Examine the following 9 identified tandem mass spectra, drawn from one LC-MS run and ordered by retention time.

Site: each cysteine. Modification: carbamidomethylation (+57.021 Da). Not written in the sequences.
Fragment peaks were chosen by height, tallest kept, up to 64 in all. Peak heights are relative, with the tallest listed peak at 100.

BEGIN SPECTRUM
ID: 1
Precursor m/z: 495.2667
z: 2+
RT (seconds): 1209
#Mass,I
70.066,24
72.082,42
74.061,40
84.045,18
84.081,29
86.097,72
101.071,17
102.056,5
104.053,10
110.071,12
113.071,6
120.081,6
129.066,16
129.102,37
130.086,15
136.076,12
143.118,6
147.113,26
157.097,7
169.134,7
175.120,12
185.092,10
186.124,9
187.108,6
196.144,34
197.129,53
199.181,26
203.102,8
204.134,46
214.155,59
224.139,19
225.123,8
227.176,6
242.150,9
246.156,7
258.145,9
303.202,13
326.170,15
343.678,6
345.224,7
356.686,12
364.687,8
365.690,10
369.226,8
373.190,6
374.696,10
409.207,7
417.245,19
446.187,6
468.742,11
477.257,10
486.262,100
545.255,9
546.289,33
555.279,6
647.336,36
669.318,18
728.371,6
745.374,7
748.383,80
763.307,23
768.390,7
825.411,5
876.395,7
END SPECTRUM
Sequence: QITTENVGK
Est. probability: 99%
Peak annotations: 72.082 = Imm-V; 74.061 = Imm-T; 84.045 = Imm-E-H2O; 84.081 = Imm-K-NH3; 86.097 = Imm-L/I; 101.071 = a(1); 102.056 = Imm-E; 129.102 = y(1)-H2O; 130.086 = y(1)-NH3; 147.113 = y(1); 157.097 = int VG; 185.092 = int TT-H2O; 186.124 = y(2)-H2O; 187.108 = y(2)-NH3; 203.102 = int TT; 204.134 = y(2); 214.155 = a(2); 224.139 = b(2)-H2O; 225.123 = b(2)-NH3; 242.150 = b(2); 303.202 = y(3); 326.170 = b(3)-NH3; 365.690 = y(7)-H2O++; 374.696 = y(7)++; 417.245 = y(4); 446.187 = int TTEN; 486.262 = p-H2O++; 546.289 = y(5); 555.279 = b(5)-H2O; 647.336 = y(6); 669.318 = b(6)-H2O; 748.383 = y(7); 768.390 = b(7)-H2O; 825.411 = b(8)-H2O

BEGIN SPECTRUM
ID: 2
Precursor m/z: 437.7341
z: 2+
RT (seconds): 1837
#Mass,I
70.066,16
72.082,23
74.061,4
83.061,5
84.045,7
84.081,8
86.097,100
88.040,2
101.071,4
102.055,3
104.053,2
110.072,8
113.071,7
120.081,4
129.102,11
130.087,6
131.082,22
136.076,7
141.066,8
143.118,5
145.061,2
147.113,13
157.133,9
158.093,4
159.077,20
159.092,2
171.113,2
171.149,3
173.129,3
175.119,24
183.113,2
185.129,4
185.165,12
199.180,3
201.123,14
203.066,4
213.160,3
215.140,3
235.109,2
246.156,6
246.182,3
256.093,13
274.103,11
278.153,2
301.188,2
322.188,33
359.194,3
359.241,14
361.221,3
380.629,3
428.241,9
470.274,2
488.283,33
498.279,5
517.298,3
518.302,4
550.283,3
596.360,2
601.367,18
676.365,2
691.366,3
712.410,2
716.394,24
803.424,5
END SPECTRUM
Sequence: ASDIEIAR
Est. probability: 99%
Peak annotations: 84.045 = Imm-E-H2O; 86.097 = Imm-L/I; 88.040 = Imm-D; 102.055 = Imm-E; 131.082 = a(2); 141.066 = b(2)-H2O; 157.133 = int IA-CO; 158.093 = y(1)-NH3; 159.077 = b(2); 175.119 = y(1); 185.129 = int IA; 203.066 = int SD; 246.156 = y(2); 256.093 = b(3)-H2O; 274.103 = b(3); 301.188 = y(5)++; 359.241 = y(3); 470.274 = y(4)-H2O; 488.283 = y(4); 601.367 = y(5); 716.394 = y(6); 803.424 = y(7)

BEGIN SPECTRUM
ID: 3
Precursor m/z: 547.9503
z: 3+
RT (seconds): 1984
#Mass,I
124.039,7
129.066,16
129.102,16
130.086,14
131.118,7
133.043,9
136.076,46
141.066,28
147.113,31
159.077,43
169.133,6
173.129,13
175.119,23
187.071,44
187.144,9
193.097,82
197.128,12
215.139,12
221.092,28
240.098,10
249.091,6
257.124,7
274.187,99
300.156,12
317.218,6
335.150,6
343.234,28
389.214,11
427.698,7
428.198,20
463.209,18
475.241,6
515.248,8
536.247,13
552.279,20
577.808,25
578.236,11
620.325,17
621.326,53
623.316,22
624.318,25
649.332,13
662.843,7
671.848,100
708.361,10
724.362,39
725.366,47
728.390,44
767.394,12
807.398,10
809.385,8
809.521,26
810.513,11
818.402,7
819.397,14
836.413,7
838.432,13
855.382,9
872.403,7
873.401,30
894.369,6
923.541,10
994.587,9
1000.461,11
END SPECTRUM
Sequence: GEITSCANPNRVPVK
Est. probability: 99%
Peak annotations: 129.102 = y(1)-H2O; 130.086 = y(1)-NH3; 133.043 = Imm-C(cam); 147.113 = y(1); 159.077 = a(2); 187.071 = b(2); 300.156 = b(3); 343.234 = y(3); 577.808 = y(10)++; 621.326 = y(11)++; 662.843 = y(12)-H2O++; 671.848 = y(12)++; 728.390 = y(13)++; 923.541 = y(8); 994.587 = y(9)
Probably co-isolated: GAQAFGEVTSK, charge 2, m/z 547.78; its peaks: 129.066 = b(2); 257.124 = b(3); 620.325 = y(6); 767.394 = y(7); 838.432 = y(8)

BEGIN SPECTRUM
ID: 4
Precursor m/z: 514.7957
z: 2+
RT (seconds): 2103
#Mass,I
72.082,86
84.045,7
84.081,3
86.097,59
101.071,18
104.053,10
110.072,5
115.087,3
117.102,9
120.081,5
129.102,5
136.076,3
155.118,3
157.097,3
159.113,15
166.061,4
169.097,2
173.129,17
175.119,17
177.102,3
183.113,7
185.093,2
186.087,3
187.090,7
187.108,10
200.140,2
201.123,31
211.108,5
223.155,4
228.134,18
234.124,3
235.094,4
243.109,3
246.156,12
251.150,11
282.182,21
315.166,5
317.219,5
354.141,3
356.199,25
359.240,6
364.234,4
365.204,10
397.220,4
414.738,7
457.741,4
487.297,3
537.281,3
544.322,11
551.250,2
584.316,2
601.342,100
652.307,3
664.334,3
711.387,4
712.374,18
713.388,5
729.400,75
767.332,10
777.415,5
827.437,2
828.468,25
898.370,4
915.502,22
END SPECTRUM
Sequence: LSVQGGQIAR
Est. probability: 99%
Peak annotations: 72.082 = Imm-V; 84.045 = Imm-Q-NH3; 86.097 = Imm-L/I; 101.071 = Imm-Q; 159.113 = int SV-CO; 169.097 = int SV-H2O; 173.129 = a(2); 175.119 = y(1); 183.113 = b(2)-H2O; 186.087 = int QG; 187.108 = int SV; 200.140 = int VQ-CO; 201.123 = b(2); 228.134 = int VQ; 243.109 = int QGG; 246.156 = y(2); 282.182 = b(3)-H2O; 315.166 = int SVQ; 359.240 = y(3); 365.204 = y(7)++; 414.738 = y(8)++; 487.297 = y(4); 544.322 = y(5); 584.316 = y(6)-NH3; 601.342 = y(6); 712.374 = y(7)-NH3; 729.400 = y(7); 828.468 = y(8); 915.502 = y(9)

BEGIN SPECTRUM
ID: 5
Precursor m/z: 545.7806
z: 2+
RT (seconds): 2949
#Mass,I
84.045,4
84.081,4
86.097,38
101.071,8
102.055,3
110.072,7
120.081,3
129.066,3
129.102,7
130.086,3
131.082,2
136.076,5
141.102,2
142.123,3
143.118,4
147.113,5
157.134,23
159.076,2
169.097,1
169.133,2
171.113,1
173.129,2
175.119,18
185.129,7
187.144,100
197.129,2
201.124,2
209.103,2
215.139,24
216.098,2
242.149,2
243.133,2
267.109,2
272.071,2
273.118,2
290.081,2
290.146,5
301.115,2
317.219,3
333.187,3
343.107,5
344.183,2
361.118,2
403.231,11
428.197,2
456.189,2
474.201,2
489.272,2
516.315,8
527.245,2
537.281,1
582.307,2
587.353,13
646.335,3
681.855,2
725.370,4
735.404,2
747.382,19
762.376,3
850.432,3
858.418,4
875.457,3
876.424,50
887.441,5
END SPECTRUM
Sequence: TIECAIIDR
Est. probability: 99%
Peak annotations: 84.045 = Imm-E-H2O; 86.097 = Imm-L/I; 102.055 = Imm-E; 157.134 = int AI-CO; 175.119 = y(1); 185.129 = int AI; 187.144 = a(2); 197.129 = b(2)-H2O; 215.139 = b(2); 243.133 = int IE; 272.071 = int EC-H2O; 273.118 = y(2)-NH3; 290.081 = int EC; 290.146 = y(2); 343.107 = int ECA-H2O; 344.183 = b(3); 361.118 = int ECA; 403.231 = y(3); 474.201 = int IECA; 516.315 = y(4); 587.353 = y(5); 747.382 = y(6); 858.418 = y(7)-H2O; 876.424 = y(7)

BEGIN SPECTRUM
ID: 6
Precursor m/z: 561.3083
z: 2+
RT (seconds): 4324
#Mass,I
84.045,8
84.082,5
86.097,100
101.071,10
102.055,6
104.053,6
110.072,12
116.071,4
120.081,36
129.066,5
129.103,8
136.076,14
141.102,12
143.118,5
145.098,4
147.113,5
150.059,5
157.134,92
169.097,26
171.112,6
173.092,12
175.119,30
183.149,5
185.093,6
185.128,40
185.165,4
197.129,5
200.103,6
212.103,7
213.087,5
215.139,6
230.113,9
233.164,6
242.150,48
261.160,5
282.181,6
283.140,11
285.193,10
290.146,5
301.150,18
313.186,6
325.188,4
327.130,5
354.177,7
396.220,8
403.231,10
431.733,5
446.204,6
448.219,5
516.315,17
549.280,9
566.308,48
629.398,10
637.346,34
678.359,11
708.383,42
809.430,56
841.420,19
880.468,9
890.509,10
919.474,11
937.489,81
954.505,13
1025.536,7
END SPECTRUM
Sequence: ALGATAAPFFR
Est. probability: 99%
Peak annotations: 86.097 = Imm-L/I; 101.071 = int GA-CO; 120.081 = Imm-F; 129.066 = int GA; 141.102 = int AP-CO; 143.118 = int LG-CO; 145.098 = int AT-CO; 157.134 = a(2); 169.097 = int AP; 171.112 = int LG; 173.092 = int AT; 175.119 = y(1); 185.128 = b(2); 212.103 = int GAT-H2O; 230.113 = int GAT; 242.150 = b(3); 285.193 = a(4); 301.150 = int GATA; 313.186 = b(4); 396.220 = b(5)-H2O; 431.733 = y(8)-H2O++; 549.280 = y(4)-NH3; 566.308 = y(4); 637.346 = y(5); 708.383 = y(6); 809.430 = y(7); 880.468 = y(8); 919.474 = y(9)-H2O; 937.489 = y(9)

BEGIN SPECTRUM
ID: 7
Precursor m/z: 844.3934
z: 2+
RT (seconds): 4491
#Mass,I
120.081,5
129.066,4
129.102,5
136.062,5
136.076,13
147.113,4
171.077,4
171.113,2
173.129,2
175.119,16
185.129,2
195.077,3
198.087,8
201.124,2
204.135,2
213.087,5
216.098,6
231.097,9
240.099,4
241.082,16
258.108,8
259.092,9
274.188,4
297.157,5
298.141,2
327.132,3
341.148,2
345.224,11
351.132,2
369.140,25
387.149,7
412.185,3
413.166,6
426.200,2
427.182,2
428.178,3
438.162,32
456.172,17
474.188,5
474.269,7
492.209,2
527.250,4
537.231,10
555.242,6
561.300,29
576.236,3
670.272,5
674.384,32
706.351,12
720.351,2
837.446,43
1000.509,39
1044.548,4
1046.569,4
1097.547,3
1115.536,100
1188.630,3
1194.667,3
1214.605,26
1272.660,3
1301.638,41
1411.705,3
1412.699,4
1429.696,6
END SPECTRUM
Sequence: EEQSVDYYLSEAVR
Est. probability: 99%
Peak annotations: 136.076 = Imm-Y; 171.113 = int AV; 173.129 = int LS-CO; 175.119 = y(1); 198.087 = int QS-H2O; 201.124 = int LS; 216.098 = int QS; 231.097 = a(2); 240.099 = int EQ-H2O; 241.082 = b(2)-H2O; 258.108 = int EQ; 259.092 = b(2); 274.188 = y(2); 327.132 = int YY; 345.224 = y(3); 369.140 = b(3)-H2O; 387.149 = b(3); 456.172 = b(4)-H2O; 474.188 = b(4); 474.269 = y(4); 527.250 = int YYLS; 555.242 = b(5)-H2O; 561.300 = y(5); 670.272 = b(6)-H2O; 674.384 = y(6); 706.351 = y(12)-H2O++; 837.446 = y(7); 1000.509 = y(8); 1115.536 = y(9); 1214.605 = y(10); 1301.638 = y(11); 1429.696 = y(12)

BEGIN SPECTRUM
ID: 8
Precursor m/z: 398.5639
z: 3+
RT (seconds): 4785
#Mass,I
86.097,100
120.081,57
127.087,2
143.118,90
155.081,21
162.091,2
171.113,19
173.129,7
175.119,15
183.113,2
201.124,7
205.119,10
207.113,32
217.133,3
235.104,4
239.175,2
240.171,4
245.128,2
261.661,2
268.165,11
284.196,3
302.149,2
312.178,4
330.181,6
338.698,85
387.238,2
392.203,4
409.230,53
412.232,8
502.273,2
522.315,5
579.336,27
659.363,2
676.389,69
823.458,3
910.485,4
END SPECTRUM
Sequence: GLLSFPGLPHR
Est. probability: 99%
Peak annotations: 86.097 = Imm-L/I; 120.081 = Imm-F; 127.087 = int PG-CO; 143.118 = a(2); 155.081 = int PG; 171.113 = b(2); 173.129 = int LS-CO; 175.119 = y(1); 183.113 = int LS-H2O; 201.124 = int LS; 205.119 = y(3)++; 217.133 = int FP-CO; 245.128 = int FP; 261.661 = y(4)++; 268.165 = int PGL; 284.196 = b(3); 302.149 = int FPG; 312.178 = y(2); 330.181 = y(6)-NH3++; 338.698 = y(6)++; 392.203 = y(3)-NH3; 409.230 = y(3); 412.232 = y(7)++; 522.315 = y(4); 579.336 = y(5); 659.363 = y(6)-NH3; 676.389 = y(6); 823.458 = y(7); 910.485 = y(8)

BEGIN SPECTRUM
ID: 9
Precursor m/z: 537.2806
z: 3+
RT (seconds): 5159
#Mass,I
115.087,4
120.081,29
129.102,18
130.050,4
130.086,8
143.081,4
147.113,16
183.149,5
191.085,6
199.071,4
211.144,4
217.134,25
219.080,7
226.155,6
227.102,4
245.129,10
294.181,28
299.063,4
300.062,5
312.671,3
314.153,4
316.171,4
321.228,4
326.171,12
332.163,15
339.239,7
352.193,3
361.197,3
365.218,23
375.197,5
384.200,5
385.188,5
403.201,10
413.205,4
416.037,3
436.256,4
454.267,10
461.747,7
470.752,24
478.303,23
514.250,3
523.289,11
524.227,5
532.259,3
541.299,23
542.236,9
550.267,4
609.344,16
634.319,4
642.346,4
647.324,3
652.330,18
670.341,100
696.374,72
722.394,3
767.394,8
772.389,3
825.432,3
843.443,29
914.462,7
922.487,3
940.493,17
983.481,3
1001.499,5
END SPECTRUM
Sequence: KPLDSEPFSMLAFK
Est. probability: 99%
Peak annotations: 120.081 = Imm-F; 129.102 = y(1)-H2O; 130.086 = y(1)-NH3; 147.113 = y(1); 183.149 = int PL-CO; 191.085 = int SM-CO; 211.144 = int PL; 217.134 = int PF-CO; 219.080 = int SM; 226.155 = b(2); 227.102 = int EP; 245.129 = int PF; 294.181 = y(2); 316.171 = int MLA; 321.228 = b(3)-H2O; 326.171 = int PLD; 332.163 = int PFS; 339.239 = b(3); 365.218 = y(3); 375.197 = b(7)-H2O++; 384.200 = b(7)++; 403.201 = int SMLA; 413.205 = int PLDS; 436.256 = b(4)-H2O; 454.267 = b(4); 461.747 = y(8)-H2O++; 470.752 = y(8)++; 478.303 = y(4); 523.289 = b(5)-H2O; 541.299 = b(5); 609.344 = y(5); 642.346 = a(6); 647.324 = int PFSMLA; 652.330 = b(6)-H2O; 670.341 = b(6); 696.374 = y(6); 767.394 = b(7); 825.432 = y(7)-H2O; 843.443 = y(7); 914.462 = b(8); 922.487 = y(8)-H2O; 940.493 = y(8); 983.481 = b(9)-H2O; 1001.499 = b(9)

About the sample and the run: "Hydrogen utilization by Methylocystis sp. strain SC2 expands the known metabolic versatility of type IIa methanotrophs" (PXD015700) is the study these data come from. The biological source of the sample is Methylocystis hydrogenophila. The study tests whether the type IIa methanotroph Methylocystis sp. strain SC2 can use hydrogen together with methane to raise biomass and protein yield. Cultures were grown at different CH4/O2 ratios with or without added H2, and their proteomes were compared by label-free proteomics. The proteins had been digested by trypsin. Measured on Q Exactive.